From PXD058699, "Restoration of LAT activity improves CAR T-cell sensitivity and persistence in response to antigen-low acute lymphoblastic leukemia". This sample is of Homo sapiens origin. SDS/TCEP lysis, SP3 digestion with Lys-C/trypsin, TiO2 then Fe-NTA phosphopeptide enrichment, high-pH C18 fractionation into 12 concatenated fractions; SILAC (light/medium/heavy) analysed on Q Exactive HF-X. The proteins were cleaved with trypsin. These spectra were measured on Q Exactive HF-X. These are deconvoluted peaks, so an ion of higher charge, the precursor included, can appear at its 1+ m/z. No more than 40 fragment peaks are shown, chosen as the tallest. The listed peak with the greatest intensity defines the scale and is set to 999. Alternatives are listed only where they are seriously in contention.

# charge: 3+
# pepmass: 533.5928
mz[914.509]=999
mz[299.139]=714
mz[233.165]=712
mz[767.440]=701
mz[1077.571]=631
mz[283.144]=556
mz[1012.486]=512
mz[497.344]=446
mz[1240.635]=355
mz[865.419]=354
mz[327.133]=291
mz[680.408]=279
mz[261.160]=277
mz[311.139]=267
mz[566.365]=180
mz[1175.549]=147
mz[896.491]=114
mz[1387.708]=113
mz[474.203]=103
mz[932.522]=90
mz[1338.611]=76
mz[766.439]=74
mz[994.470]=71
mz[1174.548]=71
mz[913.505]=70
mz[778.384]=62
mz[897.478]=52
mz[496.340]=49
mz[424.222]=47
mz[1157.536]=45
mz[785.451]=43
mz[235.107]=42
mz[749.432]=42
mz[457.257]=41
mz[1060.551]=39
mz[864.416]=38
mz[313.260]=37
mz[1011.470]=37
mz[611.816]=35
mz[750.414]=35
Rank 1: IFYYFSNS[Phospho]PSK[Label:2H(4)]R[Label:13C(6)] (near certain)
Modifications: phosphorylation on S8, a SILAC label on K11 and a heavy SILAC label on R12 | Elemental formula: C66[13C]6H98[2H]4N17O22P | Precursor error: -0.6 ppm | Share of listed intensity explained: 91% | Cleavages seen: 7 of 11 | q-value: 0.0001 | Protein: Retinoblastoma-like protein 2 (RBL2, Q08999) | Measured neutral mass: 1597.757 Da | Residues the ladder does not order: I1-F2, N7-S8, P9-S10, K11-R12
Assigned peaks: a2 at 233.165, int. FS at 235.107, b2 at 261.160, int. FY-CO at 283.144, int. YY-CO at 299.139, int. FY at 311.139, y2 at 313.260, int. YY at 327.133, b3 at 424.222, int. FYY at 474.203, y4 at 497.344, y5-H3PO4 at 566.365, y6-H3PO4 at 680.408, y7-H3PO4 at 767.440, y6 at 778.384, y7 at 865.419, y8-H3PO4 at 914.509, y8-H2O at 994.470, y8 at 1012.486, y9-H3PO4 at 1077.571, y9-H2O at 1157.536, y9 at 1175.549, y10-H3PO4 at 1240.635, y10 at 1338.611, y11-H3PO4 at 1387.708